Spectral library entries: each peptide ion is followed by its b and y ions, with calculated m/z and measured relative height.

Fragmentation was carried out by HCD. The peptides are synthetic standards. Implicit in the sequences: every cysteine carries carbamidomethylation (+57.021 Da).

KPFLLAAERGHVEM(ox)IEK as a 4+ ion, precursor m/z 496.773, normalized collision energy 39
mass=147.113 | ab=100 | id=y1
mass=226.155 | ab=36 | id=b2
mass=276.155 | ab=54 | id=y2
mass=301.153 | ab=5 | id=y7+++
mass=373.223 | ab=25 | id=b3
mass=389.239 | ab=34 | id=y3
mass=407.568 | ab=5 | id=b11+++
mass=483.605 | ab=15 | id=b13+++
mass=486.307 | ab=67 | id=b4
mass=532.617 | ab=7 | id=b14+++
mass=536.275 | ab=24 | id=y4
mass=542.319 | ab=11 | id=b10++
mass=557.787 | ab=5 | id=y9++
mass=570.312 | ab=5 | id=b15+++
mass=599.392 | ab=26 | id=b5
mass=610.849 | ab=40 | id=b11++
mass=613.326 | ab=10 | id=b16+++
mass=622.309 | ab=31 | id=y10++
mass=657.827 | ab=19 | id=y11++
mass=665.317 | ab=28 | id=y5
mass=670.429 | ab=9 | id=b6
mass=693.346 | ab=44 | id=y12++
mass=724.904 | ab=18 | id=b13++
mass=749.888 | ab=41 | id=y13++
mass=764.386 | ab=8 | id=y6
mass=798.422 | ab=9 | id=b14++
mass=806.430 | ab=33 | id=y14++
mass=879.964 | ab=19 | id=y15++

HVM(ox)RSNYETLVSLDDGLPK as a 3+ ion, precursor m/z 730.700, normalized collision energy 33
mass=147.113 | ab=32 | id=y1
mass=237.135 | ab=16 | id=b2
mass=244.166 | ab=100 | id=y2
mass=414.271 | ab=8 | id=y4
mass=517.230 | ab=17 | id=b8++
mass=529.298 | ab=11 | id=y5
mass=567.753 | ab=46 | id=b9++
mass=624.296 | ab=14 | id=b10++
mass=644.325 | ab=14 | id=y6
mass=717.346 | ab=21 | id=b12++
mass=757.409 | ab=7 | id=y7
mass=844.441 | ab=35 | id=y8
mass=943.509 | ab=20 | id=y9
mass=1134.500 | ab=8 | id=b9
mass=1247.584 | ab=7 | id=b10

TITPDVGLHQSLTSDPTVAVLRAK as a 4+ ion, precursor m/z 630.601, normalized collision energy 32
mass=147.113 | ab=6 | id=y1
mass=215.139 | ab=100 | id=b2
mass=218.150 | ab=3 | id=y2
mass=293.705 | ab=4 | id=y5++
mass=316.187 | ab=26 | id=b3
mass=329.224 | ab=7 | id=y6++
mass=374.251 | ab=7 | id=y3
mass=378.758 | ab=10 | id=y7++
mass=429.282 | ab=2 | id=y8++
mass=477.808 | ab=81 | id=y9++
mass=487.335 | ab=25 | id=y4
mass=535.322 | ab=6 | id=y10++
mass=575.299 | ab=4 | id=b11++
mass=578.838 | ab=3 | id=y11++
mass=586.404 | ab=39 | id=y5
mass=627.335 | ab=2 | id=b6
mass=629.362 | ab=6 | id=y12++
mass=631.690 | ab=2 | id=y18+++
mass=657.441 | ab=96 | id=y6
mass=664.713 | ab=6 | id=y19+++
mass=703.055 | ab=5 | id=y20+++
mass=729.420 | ab=11 | id=y14++
mass=735.406 | ab=25 | id=y21+++
mass=756.509 | ab=37 | id=y7
mass=769.089 | ab=16 | id=y22+++
mass=793.449 | ab=5 | id=y15++
mass=857.557 | ab=21 | id=y8
mass=861.979 | ab=7 | id=y16++
mass=947.031 | ab=6 | id=y18++
mass=954.609 | ab=41 | id=y9
mass=996.565 | ab=4 | id=y19++
mass=1054.079 | ab=3 | id=y20++
mass=1069.636 | ab=5 | id=y10
mass=1149.590 | ab=2 | id=b11
mass=1156.668 | ab=7 | id=y11
mass=1257.716 | ab=4 | id=y12

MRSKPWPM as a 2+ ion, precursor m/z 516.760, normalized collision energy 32
mass=150.058 | ab=6 | id=y1
mass=247.111 | ab=100 | id=y2
mass=288.149 | ab=2 | id=b2
mass=300.668 | ab=2 | id=b5++
mass=375.181 | ab=1 | id=b3
mass=393.708 | ab=13 | id=b6++
mass=433.190 | ab=2 | id=y3
mass=442.234 | ab=15 | id=b7++
mass=451.239 | ab=6 | id=y7++
mass=503.276 | ab=12 | id=b4
mass=530.243 | ab=1 | id=y4
mass=600.329 | ab=6 | id=b5
mass=786.408 | ab=62 | id=b6
mass=901.471 | ab=3 | id=y7

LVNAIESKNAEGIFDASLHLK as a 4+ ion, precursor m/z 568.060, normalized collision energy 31
mass=147.113 | ab=13 | id=y1
mass=213.160 | ab=69 | id=b2
mass=260.197 | ab=17 | id=y2
mass=327.203 | ab=20 | id=b3
mass=334.708 | ab=13 | id=y6++
mass=392.222 | ab=8 | id=y7++
mass=397.256 | ab=33 | id=y3
mass=398.240 | ab=23 | id=b4
mass=465.756 | ab=50 | id=y8++
mass=510.340 | ab=13 | id=y4
mass=520.790 | ab=1 | id=b10++
mass=522.298 | ab=10 | id=y9++
mass=550.809 | ab=9 | id=y10++
mass=585.312 | ab=1 | id=b11++
mass=597.372 | ab=44 | id=y5
mass=613.822 | ab=5 | id=b12++
mass=624.667 | ab=5 | id=y17+++
mass=640.366 | ab=3 | id=b6
mass=648.346 | ab=4 | id=y18+++
mass=650.848 | ab=2 | id=y12++
mass=668.409 | ab=67 | id=y6
mass=686.360 | ab=6 | id=y19+++
mass=707.870 | ab=2 | id=y13++
mass=708.376 | ab=2 | id=b20+++
mass=727.398 | ab=1 | id=b7
mass=771.917 | ab=8 | id=y14++
mass=783.436 | ab=97 | id=y7
mass=801.412 | ab=7 | id=b15++
mass=815.433 | ab=21 | id=y15++
mass=879.955 | ab=31 | id=y16++
mass=880.447 | ab=32 | id=b17++
mass=930.504 | ab=100 | id=y8
mass=936.497 | ab=28 | id=y17++
mass=936.989 | ab=31 | id=b18++
mass=972.015 | ab=5 | id=y18++
mass=1043.588 | ab=6 | id=y9
mass=1100.610 | ab=21 | id=y10
mass=1226.638 | ab=7 | id=b12
mass=1229.652 | ab=7 | id=y11
mass=1300.690 | ab=5 | id=y12
mass=1414.733 | ab=5 | id=y13

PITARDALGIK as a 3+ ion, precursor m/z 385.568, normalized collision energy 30
mass=147.113 | ab=47 | id=y1
mass=211.144 | ab=11 | id=b2
mass=260.197 | ab=7 | id=y2
mass=312.192 | ab=1 | id=b3
mass=317.218 | ab=11 | id=y3
mass=327.682 | ab=3 | id=b6++
mass=363.201 | ab=7 | id=b7++
mass=386.737 | ab=1 | id=y7++
mass=419.743 | ab=2 | id=b8++
mass=422.256 | ab=6 | id=y8++
mass=430.302 | ab=3 | id=y4
mass=448.253 | ab=4 | id=b9++
mass=472.780 | ab=100 | id=y9++
mass=501.340 | ab=4 | id=y5
mass=529.322 | ab=80 | id=y10++
mass=616.366 | ab=2 | id=y6
mass=725.394 | ab=5 | id=b7
mass=772.468 | ab=2 | id=y7
mass=838.478 | ab=1 | id=b8
mass=843.505 | ab=1 | id=y8
mass=895.500 | ab=27 | id=b9
mass=944.552 | ab=3 | id=y9

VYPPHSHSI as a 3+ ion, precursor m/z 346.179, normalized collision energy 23
mass=132.102 | ab=8 | id=y1
mass=219.134 | ab=17 | id=y2
mass=290.646 | ab=14 | id=y5++
mass=339.172 | ab=26 | id=y6++
mass=387.698 | ab=100 | id=y7++
mass=469.230 | ab=23 | id=y8++
mass=677.337 | ab=47 | id=y6

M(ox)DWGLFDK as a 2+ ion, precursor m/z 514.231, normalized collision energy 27
mass=147.113 | ab=21 | id=y1
mass=262.140 | ab=30 | id=y2
mass=263.070 | ab=41 | id=b2
mass=383.200 | ab=3 | id=y6++
mass=409.208 | ab=40 | id=y3
mass=449.149 | ab=26 | id=b3
mass=522.292 | ab=14 | id=y4
mass=579.314 | ab=100 | id=y5
mass=619.254 | ab=8 | id=b5
mass=765.393 | ab=63 | id=y6
mass=880.420 | ab=28 | id=y7

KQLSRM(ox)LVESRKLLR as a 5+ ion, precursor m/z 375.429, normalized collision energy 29
mass=175.119 | ab=12 | id=y1
mass=201.147 | ab=1 | id=y3++
mass=205.131 | ab=1 | id=b5+++
mass=229.166 | ab=1 | id=y5+++
mass=254.143 | ab=2 | id=b6+++
mass=257.161 | ab=2 | id=b2
mass=258.177 | ab=11 | id=y6+++
mass=265.195 | ab=1 | id=y4++
mass=288.203 | ab=9 | id=y2
mass=301.191 | ab=1 | id=y7+++
mass=307.193 | ab=9 | id=b5++
mass=334.214 | ab=1 | id=y8+++
mass=343.245 | ab=1 | id=y5++
mass=370.245 | ab=2 | id=b3
mass=380.710 | ab=21 | id=b6++
mass=386.761 | ab=42 | id=y6++
mass=401.287 | ab=4 | id=y3
mass=437.252 | ab=14 | id=b7++
mass=448.919 | ab=1 | id=b11+++
mass=451.283 | ab=100 | id=y7++
mass=457.277 | ab=1 | id=b4
mass=472.954 | ab=1 | id=y11+++
mass=486.787 | ab=1 | id=b8++
mass=491.617 | ab=1 | id=b12+++
mass=500.817 | ab=13 | id=y8++
mass=501.964 | ab=7 | id=y12+++
mass=529.382 | ab=3 | id=y4
mass=539.659 | ab=1 | id=y13+++
mass=557.359 | ab=2 | id=y9++
mass=613.378 | ab=1 | id=b5
mass=672.874 | ab=1 | id=b11++
mass=760.413 | ab=1 | id=b6

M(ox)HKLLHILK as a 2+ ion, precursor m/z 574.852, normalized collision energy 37
mass=147.113 | ab=100 | id=y1
mass=260.197 | ab=76 | id=y2
mass=285.102 | ab=48 | id=b2
mass=373.281 | ab=23 | id=y3
mass=388.715 | ab=94 | id=b6++
mass=413.197 | ab=8 | id=b3
mass=445.257 | ab=41 | id=b7++
mass=501.335 | ab=24 | id=y8++
mass=501.799 | ab=11 | id=b8++
mass=510.340 | ab=19 | id=y4
mass=526.281 | ab=15 | id=b4
mass=623.424 | ab=14 | id=y5
mass=639.365 | ab=17 | id=b5
mass=736.508 | ab=36 | id=y6
mass=776.424 | ab=34 | id=b6
mass=864.603 | ab=53 | id=y7
mass=889.508 | ab=8 | id=b7

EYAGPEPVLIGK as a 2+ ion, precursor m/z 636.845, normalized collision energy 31
mass=147.113 | ab=33 | id=y1
mass=204.134 | ab=49 | id=y2
mass=293.113 | ab=43 | id=b2
mass=317.218 | ab=29 | id=y3
mass=364.150 | ab=7 | id=b3
mass=426.763 | ab=56 | id=y8++
mass=430.302 | ab=24 | id=y4
mass=455.274 | ab=29 | id=y9++
mass=626.424 | ab=100 | id=y6
mass=852.519 | ab=57 | id=y8
mass=909.540 | ab=71 | id=y9
mass=980.578 | ab=72 | id=y10